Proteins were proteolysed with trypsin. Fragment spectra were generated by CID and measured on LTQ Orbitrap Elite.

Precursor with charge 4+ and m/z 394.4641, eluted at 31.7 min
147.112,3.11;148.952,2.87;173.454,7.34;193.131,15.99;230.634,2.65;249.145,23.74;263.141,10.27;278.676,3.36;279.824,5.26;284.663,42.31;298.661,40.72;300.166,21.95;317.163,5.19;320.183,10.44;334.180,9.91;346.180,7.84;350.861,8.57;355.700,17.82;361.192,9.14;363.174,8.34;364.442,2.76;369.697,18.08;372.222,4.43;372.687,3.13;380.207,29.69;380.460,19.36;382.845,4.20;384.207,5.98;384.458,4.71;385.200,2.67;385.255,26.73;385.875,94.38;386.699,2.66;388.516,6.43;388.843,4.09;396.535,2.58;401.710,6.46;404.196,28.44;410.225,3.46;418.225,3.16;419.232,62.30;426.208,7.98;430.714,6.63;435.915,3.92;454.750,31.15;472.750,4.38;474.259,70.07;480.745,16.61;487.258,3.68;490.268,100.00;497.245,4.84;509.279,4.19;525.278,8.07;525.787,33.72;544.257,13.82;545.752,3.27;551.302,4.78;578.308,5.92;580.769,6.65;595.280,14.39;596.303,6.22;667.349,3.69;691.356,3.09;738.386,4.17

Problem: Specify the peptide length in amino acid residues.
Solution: The peptide is 15 residues long.

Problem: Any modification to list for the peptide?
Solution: No, nothing to report.

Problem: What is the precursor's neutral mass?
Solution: 1573.827 Da, calculated as (m/z − 1.00728) × 4.

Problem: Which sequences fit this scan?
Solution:
1. GPDRVAAAPPRQPDK | near certain, 99%

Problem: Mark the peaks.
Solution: 147.112 = y1, 419.232 = y7²⁺, 279.824 = y7³⁺, 454.750 = y8²⁺, 490.268 = y9²⁺, 525.787 = y10²⁺, 350.861 = y10³⁺, 435.915 = y12³⁺, 474.259 = y13³⁺, 380.207 = y14⁴⁺, 426.208 = b4, 525.278 = b5, 263.141 = b5²⁺, 298.661 = b6²⁺, 667.349 = b7, 334.180 = b7²⁺, 738.386 = b8, 369.697 = b8²⁺, 418.225 = b9²⁺, 410.225 = y7-H2O²⁺, 578.308 = b6-H2O, 497.245 = internal RQPD, 380.460 = y14⁴⁺ 13C